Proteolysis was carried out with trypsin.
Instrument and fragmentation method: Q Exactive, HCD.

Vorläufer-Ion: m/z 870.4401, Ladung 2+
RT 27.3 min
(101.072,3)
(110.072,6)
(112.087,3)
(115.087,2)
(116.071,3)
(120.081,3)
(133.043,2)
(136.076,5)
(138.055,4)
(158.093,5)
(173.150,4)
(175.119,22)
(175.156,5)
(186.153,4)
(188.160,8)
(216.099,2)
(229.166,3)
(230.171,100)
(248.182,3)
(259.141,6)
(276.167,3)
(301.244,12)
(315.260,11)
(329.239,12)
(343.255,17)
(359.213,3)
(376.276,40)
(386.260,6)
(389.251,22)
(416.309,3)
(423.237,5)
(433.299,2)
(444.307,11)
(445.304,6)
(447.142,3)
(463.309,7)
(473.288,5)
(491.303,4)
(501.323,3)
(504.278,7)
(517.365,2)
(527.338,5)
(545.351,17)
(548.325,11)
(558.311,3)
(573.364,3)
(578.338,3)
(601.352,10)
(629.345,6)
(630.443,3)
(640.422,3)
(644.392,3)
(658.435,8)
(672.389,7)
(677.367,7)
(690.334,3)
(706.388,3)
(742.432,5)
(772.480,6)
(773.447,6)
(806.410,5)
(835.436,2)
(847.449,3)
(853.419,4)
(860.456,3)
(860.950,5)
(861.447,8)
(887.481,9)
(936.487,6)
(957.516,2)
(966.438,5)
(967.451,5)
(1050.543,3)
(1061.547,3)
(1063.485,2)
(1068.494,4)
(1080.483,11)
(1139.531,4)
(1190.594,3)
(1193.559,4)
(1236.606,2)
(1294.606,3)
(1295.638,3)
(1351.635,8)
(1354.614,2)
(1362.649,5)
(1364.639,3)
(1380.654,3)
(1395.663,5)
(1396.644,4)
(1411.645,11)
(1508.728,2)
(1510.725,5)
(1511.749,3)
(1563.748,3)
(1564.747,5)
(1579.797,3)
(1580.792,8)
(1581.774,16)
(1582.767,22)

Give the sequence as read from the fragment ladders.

Neutral precursor mass: 1738.866 Da, from m/z 870.4401 at charge 2+.

y series, reading in from the C-terminus, initial value water plus a proton (19.018):
y1 175.119: +156.101 = R
y2 276.167: +101.048 = T
y3 389.251: +113.084 = L/I
y4 504.278: +115.027 = D
y ion 967.451: +463.173 = a gap (residues unknown)
y ion 1068.494: +101.043 = T
y ion 1139.531: +71.037 = A
y ion 1354.614: +215.083 = a gap that fits N + T, or Q + S (order open)
y ion 1411.645: +57.031 = G
Going from the last y ion to the whole peptide (MH+): 328.23 = V with the terminal +229.16

In the b series, reading runs from the N-terminus and begins at a proton (1.007):
b1 329.239: +328.232 = V with the terminal +229.16
b2 386.260: +57.021 = G
b3 473.288: +87.028 = S
b4 601.352: +128.064 = Q
b5 672.389: +71.037 = A
b7 887.481: +215.092 = a gap that fits N + T, or Q + S (order open)
b8 1050.543: +163.062 = Y
b ion 1236.606: +186.063 = a gap that fits W, or A + D, or E + G (order open)
b ion 1351.635: +115.029 = D
How far from the last b ion to MH+ minus water? 370.23 = a gap (residues unknown)

Across the two ladders, b 887.481 to the complement of y 967.451: 114.05 = N

Result: [+229.1629]-VGSQATNY(186.063 Da)DLTR, incomplete where a mass is shown. Each L may be isoleucine.

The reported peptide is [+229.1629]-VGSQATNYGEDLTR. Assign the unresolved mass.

186.063 Da is GE, whose residues add up to 186.064.
The peptide's calculated mass is 1738.869 Da.

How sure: very high
Peak labels: 101.072 is imm. Q; 112.087 is imm. R-NH3; 136.076 is imm. Y; 158.093 is y1-NH3; 175.119 is y1; 230.171 is cleaved tag; 259.141 is y2-NH3; 276.167 is y2; 301.244 is a1; 329.239 is b1; 386.260 is b2; 389.251 is y3; 473.288 is b3; 504.278 is y4; 601.352 is b4; 644.392 is a5; 672.389 is b5; 887.481 is b7; 967.451 is y8; 1050.543 is b8; 1068.494 is y9; 1139.531 is y10; 1236.606 is b10; 1351.635 is b11; 1354.614 is y12; 1411.645 is y13